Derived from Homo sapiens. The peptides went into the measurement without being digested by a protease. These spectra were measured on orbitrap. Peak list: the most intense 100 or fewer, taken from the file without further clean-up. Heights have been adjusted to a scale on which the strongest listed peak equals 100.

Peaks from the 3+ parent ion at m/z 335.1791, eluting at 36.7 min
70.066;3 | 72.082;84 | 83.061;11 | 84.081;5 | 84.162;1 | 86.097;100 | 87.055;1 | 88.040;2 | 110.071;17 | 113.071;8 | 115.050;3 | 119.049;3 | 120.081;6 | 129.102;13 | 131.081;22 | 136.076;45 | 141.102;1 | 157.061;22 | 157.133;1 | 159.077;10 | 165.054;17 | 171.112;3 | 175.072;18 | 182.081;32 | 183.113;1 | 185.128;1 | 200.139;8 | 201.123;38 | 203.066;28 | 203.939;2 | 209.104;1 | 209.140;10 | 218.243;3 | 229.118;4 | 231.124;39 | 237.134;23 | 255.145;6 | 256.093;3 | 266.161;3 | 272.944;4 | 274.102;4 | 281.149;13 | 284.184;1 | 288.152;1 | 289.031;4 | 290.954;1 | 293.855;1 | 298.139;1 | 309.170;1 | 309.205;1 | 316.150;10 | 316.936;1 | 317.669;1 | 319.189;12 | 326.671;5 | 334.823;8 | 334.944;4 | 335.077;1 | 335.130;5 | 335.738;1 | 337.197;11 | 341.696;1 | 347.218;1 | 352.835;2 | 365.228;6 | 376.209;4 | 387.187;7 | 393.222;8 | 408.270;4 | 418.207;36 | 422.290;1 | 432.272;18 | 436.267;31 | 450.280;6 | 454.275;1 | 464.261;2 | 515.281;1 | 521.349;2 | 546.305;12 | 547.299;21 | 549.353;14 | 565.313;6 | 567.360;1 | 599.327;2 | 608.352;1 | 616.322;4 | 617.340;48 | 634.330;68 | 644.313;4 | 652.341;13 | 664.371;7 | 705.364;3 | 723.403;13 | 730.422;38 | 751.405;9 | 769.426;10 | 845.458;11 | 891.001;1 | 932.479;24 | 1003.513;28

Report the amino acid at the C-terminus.
Y, tyrosine.

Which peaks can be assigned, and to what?
y1 +Y = 182.081 | y2 +V = 281.149 | y3 +H = 418.207 | y4 +K = 546.305 | y5 +A = 617.340 | y5²⁺ = 309.170 | y6 +I = 730.422 | y7 +D = 845.458 | y8 +S = 932.479 | b2 +AS = 159.077 | b3 +D = 274.102 | b4 +I = 387.187 | b3-H2O = 256.093 | b7-H2O = 705.364 | a2 = 131.081 | p = 1003.513 | int IA-CO = 157.133 | int SD-CO = 175.072 | int IA = 185.128 | int AK = 200.139 | int DI-CO = 201.123 | int SD = 203.066 | int HV-CO = 209.140 | int DI = 229.118 | int HV = 237.134 | int KH = 266.161 | int SDI-H2O = 298.139 | int SDI = 316.150 | int AKH = 337.197 | int KHV = 365.228 | int AKHV = 436.267 | int IAKH = 450.280 | Imm-V = 72.082 | Imm-K-NH3 = 84.081 | Imm-L/I = 86.097 | Imm-D = 88.040 | Imm-H = 110.071 | Imm-Y = 136.076

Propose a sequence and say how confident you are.
ASDIAKHVY
Posterior probability: 99%